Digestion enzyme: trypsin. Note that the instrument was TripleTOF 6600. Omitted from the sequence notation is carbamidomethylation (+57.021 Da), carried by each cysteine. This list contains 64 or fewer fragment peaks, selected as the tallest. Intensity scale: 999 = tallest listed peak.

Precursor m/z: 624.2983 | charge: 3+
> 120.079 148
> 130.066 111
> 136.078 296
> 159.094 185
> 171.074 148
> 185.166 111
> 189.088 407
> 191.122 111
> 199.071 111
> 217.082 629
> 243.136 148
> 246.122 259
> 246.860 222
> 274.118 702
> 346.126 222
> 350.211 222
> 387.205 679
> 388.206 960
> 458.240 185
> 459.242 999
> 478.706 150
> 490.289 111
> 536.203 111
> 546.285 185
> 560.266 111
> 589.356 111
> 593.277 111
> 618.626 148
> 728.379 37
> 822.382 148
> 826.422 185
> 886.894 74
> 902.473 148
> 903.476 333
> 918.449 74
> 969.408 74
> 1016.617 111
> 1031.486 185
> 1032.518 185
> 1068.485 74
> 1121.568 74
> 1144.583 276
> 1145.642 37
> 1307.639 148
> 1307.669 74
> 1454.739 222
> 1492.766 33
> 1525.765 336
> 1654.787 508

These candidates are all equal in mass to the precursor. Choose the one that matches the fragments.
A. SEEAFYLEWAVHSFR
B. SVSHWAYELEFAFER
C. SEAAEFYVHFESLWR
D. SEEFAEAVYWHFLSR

A, SEEAFYLEWAVHSFR. Matched fragment ions of the b and y series: 11 for A, 0 for B, 2 for C and 5 for D.

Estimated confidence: 0.99
Interpreted peaks: 546.285: y4, 902.473: y7, 1031.486: y8, 1144.583: y9, 1307.639: y10, 1454.739: y11, 1525.765: y12, 1654.787: y13, 217.082: b2, 346.126: b3, 969.408: b8, 199.071: b2-H2O, 822.382: b7-H2O, 189.088: a2, 618.626: p-NH3(3+), 120.079: immonium F, 136.078: immonium Y, 159.094: immonium W